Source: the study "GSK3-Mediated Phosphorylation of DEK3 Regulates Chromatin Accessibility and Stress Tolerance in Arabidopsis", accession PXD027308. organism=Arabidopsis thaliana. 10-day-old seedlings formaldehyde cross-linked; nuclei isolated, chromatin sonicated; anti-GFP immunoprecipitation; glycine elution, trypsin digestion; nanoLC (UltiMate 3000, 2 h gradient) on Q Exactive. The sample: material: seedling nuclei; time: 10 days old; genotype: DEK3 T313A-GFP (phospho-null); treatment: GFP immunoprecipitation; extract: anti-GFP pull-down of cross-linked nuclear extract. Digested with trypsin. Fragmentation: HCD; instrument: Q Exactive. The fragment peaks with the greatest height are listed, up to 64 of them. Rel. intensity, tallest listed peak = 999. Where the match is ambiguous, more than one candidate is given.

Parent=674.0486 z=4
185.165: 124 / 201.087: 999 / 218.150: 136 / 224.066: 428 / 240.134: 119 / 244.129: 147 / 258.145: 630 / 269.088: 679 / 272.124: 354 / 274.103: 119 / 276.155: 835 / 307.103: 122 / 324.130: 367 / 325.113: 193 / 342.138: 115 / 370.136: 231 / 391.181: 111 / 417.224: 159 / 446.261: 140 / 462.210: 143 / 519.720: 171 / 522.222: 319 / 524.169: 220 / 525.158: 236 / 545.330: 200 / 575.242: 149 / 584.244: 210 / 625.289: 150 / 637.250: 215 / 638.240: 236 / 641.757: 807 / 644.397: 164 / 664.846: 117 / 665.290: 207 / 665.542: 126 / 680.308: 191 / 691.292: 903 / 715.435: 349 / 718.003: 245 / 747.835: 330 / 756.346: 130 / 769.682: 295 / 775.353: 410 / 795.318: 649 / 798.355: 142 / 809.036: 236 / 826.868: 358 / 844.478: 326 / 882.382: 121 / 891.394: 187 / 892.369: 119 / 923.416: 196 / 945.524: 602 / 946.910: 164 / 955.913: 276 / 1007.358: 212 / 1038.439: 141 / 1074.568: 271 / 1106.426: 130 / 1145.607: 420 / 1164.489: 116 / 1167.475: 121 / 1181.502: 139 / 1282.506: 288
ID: D(-18.01)GNTGDIKEEGTLVDEDKGTDMDEK
Confidence: 0.75
Not ruled out: DGNTGD(-18.01)IKEEGTLVDEDKGTDMDEK 0.10; something unlisted 0.15
The doubt is over which residue is modified.
Precursor neutral mass: 2692.165 Da
Marked peaks under the best match: y12^2 (691.292), y2 (276.155), y11^2 (641.757), b3 (269.088), y7 (795.318), y2-H2O (258.145), y21^3 (775.353), y15^2 (826.868), y13^2 (747.835), y4 (522.222), y11 (1282.506), y17^2 (955.913), y19^3 (718.003), b7-NH3 (638.240), y22^3 (809.036), b6-NH3 (525.158), b4 (370.136), b6-H2O (524.169), y5 (637.250), y10^2 (584.244), y8 (923.416), y18^3 (680.308), y16^2 (891.394), y9^2 (519.720), y17-H2O^2 (946.910), y10-H2O^2 (575.242), int(DK) (244.129), y8^2 (462.210), y14^2 (798.355), y9 (1038.439), b12-H2O (1181.502), y20^3 (756.346), y16-H2O^2 (882.382), y10 (1167.475), int(TGD) (274.103), a4 (342.138), y3 (391.181)